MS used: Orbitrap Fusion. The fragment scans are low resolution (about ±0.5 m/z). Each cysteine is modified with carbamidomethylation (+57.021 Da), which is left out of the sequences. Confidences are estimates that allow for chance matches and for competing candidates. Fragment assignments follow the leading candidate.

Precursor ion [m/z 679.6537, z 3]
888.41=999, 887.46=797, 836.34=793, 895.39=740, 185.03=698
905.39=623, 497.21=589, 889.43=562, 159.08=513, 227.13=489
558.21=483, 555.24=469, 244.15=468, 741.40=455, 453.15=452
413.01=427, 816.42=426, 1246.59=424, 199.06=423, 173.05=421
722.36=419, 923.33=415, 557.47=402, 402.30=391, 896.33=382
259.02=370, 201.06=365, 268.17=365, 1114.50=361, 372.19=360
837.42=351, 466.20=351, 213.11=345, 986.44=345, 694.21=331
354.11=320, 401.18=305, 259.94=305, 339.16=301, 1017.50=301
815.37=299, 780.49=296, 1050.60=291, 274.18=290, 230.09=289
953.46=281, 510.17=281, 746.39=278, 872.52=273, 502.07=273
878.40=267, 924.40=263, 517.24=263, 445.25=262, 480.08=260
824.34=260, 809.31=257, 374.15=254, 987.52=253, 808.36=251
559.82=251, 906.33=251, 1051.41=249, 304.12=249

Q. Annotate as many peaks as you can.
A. y2 = 268.17, y3 = 339.16, y5 = 555.24, y6 = 741.40, y7 = 888.41, y8 = 1017.50, y9 = 1114.50, y9 2+ = 558.21, y12 2+ = 694.21, b2 = 230.09, b4 = 497.21, b8 = 836.34, b9 = 923.33, a8 = 808.36, b7 or y13 2+ = 722.36, W immonium = 159.08, b8 isotope = 837.42, y7 isotope = 889.43, b9 isotope = 924.40

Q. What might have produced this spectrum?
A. DNTR[+10.0083]PGANSPEM[+15.9949]WSEAIK[+8.0142]
Confidence: firm, 99%